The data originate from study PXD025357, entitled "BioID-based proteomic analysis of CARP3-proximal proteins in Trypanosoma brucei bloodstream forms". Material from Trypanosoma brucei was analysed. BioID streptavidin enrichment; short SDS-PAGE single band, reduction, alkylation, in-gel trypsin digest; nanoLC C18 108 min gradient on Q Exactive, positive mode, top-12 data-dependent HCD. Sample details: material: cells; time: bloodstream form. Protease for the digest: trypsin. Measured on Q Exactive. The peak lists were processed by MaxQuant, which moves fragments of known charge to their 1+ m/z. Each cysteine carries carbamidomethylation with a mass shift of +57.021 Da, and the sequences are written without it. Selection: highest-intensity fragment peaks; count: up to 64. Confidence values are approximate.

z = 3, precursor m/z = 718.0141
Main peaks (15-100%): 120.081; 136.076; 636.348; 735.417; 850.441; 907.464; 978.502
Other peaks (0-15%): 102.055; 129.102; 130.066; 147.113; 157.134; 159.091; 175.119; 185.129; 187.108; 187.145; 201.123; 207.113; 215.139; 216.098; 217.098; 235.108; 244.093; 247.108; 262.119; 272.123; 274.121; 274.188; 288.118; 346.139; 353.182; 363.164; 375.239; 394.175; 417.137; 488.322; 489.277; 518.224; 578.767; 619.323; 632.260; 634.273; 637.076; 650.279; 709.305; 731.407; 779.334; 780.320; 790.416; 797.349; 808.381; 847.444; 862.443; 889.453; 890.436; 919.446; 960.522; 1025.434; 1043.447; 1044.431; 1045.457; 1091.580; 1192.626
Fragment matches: imm. E (102.055), imm. F (120.081), imm. Y (136.076), internal LA-CO (157.134), y1 (175.119), internal LA (185.129), internal TL-CO (187.145), internal TV (201.123), a2 (207.113), internal TL (215.139), internal TN (216.098), b2-H2O (217.098), b2 (235.108), internal AGD (244.093), internal NF (262.119), internal GDV (272.123), y2 (274.188), internal SEA (288.118), b3-H2O (346.139), internal TNF (363.164), y3 (375.239), y4 (489.277), b5-H2O (518.224), y5-NH3 (619.323), y5 (636.348), b6 (650.279), y6 (735.417), b7-H2O (779.334), b7-NH3 (780.320), b7 (797.349), y7 (850.441), y8-H2O (889.453), y8-NH3 (890.436), y8 (907.464), y9 (978.502), b9-H2O (1043.447), b9-NH3 (1044.431), y10 (1091.580), y11 (1192.626)
Peptide: FSEATNFYTLAGDVFNTVR (0.99)
PTMs: none; Monoisotopic mass: 2151.0273 Da; Precursor error: -3.2 ppm; Share of listed intensity explained: 85%; Backbone bonds with an ion: 14 of 18; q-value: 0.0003; From protein: Intraflagellar transport protein 140 (Tb10.61.2260, Q388F5); Position in protein: 1169-1187; Measured neutral mass: 2151.020 Da